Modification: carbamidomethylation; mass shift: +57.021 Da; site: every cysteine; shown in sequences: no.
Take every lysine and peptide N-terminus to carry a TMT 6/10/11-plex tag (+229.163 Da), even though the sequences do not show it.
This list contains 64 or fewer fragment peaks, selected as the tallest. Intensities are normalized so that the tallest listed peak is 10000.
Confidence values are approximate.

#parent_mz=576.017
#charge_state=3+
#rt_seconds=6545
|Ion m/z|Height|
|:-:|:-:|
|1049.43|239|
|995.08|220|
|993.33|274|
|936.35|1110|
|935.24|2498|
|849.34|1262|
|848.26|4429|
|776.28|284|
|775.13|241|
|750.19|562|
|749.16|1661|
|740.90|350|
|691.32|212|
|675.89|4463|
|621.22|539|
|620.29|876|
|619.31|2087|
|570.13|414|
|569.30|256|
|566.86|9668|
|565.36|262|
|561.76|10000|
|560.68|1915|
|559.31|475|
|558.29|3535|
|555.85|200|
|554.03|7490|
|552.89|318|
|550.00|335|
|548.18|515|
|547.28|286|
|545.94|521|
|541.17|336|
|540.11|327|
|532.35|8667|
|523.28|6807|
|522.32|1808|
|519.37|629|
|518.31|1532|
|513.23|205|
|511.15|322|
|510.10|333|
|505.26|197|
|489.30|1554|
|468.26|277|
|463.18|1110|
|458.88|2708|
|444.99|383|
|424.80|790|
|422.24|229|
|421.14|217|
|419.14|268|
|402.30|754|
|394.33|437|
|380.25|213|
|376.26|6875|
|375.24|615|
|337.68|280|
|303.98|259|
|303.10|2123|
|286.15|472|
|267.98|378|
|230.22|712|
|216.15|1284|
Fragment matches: y1 +K (376.26) | y2 +I (489.30) | y4 +AM (691.32) | b7 2+ (518.31) | b8 2+ +A (554.03) | b9 2+ +M (619.31) | b10 2+ or y10 2+ (675.89)
Plausible peptides:
1. FAFVEVIAMIK | likely

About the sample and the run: The biological source of the sample is Mus musculus. Proteolysis: trypsin. Which fragmentation method? CID. The fragment scans are low resolution (about ±0.5 m/z).